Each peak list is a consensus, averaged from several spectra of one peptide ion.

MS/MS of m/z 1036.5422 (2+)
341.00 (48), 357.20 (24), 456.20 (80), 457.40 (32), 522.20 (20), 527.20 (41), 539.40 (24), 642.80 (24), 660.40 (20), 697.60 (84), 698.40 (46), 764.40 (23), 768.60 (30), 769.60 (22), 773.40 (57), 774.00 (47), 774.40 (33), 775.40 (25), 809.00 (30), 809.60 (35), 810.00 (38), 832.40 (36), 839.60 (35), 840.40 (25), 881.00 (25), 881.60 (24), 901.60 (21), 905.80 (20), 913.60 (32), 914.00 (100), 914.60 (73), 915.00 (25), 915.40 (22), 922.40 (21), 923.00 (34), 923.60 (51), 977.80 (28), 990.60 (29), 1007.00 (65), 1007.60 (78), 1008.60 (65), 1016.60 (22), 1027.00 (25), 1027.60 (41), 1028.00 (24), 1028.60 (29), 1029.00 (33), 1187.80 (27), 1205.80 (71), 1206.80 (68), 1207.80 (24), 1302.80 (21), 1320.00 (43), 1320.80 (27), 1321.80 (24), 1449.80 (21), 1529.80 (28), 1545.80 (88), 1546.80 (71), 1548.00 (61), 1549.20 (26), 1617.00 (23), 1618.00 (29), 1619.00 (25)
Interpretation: [+42.0106]-ADQVAPENPTPAAAPTVRPK (confidence 99%)
PTMs: acetylation on the N-terminus | Formula: C90H146N26O30 | Calculated mass: 2071.0698 Da | Share of listed intensity explained: 45% | Order taken from the database: A1-D2, P6-E7, P9-T10, P11-A12, P15-K20
Fragment ions: 1545.80 (y15) | 697.60 (y6) | 456.20 (b4) | 1007.60 (y10) | 1546.80 (y15 isotope) | 1205.80 (y12) | 1206.80 (y12 isotope) | 773.40 (y15(2+)) | 698.40 (y6 isotope) | 1320.00 (y13) | 1027.60 (parent-H2O(2+)) | 527.20 (b5) | 839.60 (y8) | 923.00 (y18(2+)) | 457.40 (b4 isotope) | 768.60 (y7) | 809.00 (y16(2+)) | 990.60 (y10-NH3) | 1187.80 (y12-H2O) | 1320.80 (y13 isotope) | 357.20 (b3) | 1617.00 (y16) | 1302.80 (y13-NH3) | 660.40 (y13(2+))

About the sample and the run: Source species: Danio rerio. Frag. method: CID. Fragment tolerance: 0.5 m/z.